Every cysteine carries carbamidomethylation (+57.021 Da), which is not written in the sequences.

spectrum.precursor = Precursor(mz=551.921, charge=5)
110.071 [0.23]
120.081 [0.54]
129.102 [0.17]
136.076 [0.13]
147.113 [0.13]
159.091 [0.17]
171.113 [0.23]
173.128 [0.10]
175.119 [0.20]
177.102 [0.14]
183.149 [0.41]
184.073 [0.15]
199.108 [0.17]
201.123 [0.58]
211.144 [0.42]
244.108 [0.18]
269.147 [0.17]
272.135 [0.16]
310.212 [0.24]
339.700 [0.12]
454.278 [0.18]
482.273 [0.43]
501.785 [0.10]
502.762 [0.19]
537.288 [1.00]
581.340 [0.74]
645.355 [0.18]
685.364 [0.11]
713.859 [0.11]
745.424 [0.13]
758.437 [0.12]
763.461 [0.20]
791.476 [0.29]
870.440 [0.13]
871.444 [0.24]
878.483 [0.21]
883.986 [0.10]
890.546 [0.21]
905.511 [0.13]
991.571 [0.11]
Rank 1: RDPLVPLVVPTVNLNHLDLIPHQR
Est. probability: 99%
Chemical formula: C125H207N37O33
Share of listed intensity explained: 68%
Cleavages seen: 12 of 23
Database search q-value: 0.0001
Protein's organism: Neurospora crassa
Observed mass: 2754.569 Da
Order not fixed by the main ion series: R1-D2, P3-L4, P10-H16, P21-Q23
Peaks accounted for:
- 110.071: immonium H
- 171.113: internal PT-CO
- 173.128: internal TV-CO
- 175.119: y1
- 183.149: internal PL-CO
- 199.108: internal PT
- 201.123: internal TV
- 211.144: internal PL
- 269.147: y4^2+
- 272.135: b2
- 310.212: internal PLV
- 339.700: b6^2+
- 454.278: a4
- 482.273: b4
- 537.288: y4
- 581.340: b5
- 763.461: y6
- 791.476: b7
- 878.483: y7
- 883.986: y15^2+
- 890.546: b8
- 991.571: y8

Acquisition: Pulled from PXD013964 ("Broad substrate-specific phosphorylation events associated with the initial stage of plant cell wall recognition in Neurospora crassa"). The origin of the sample is Neurospora crassa. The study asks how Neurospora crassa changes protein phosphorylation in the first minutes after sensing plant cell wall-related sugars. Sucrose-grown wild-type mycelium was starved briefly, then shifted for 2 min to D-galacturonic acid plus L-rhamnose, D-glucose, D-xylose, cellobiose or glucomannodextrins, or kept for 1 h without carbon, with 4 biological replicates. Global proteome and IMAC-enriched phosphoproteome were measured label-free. Sample details: strain: FGSC 2489; genotype: wild type; medium: Vogel's salts, pre-grown on 2% sucrose; treatment: glucomannodextrins; dose: 2 mM; time: 2 minute. Proteins were proteolysed with trypsin. The peptides were measured on Q Exactive.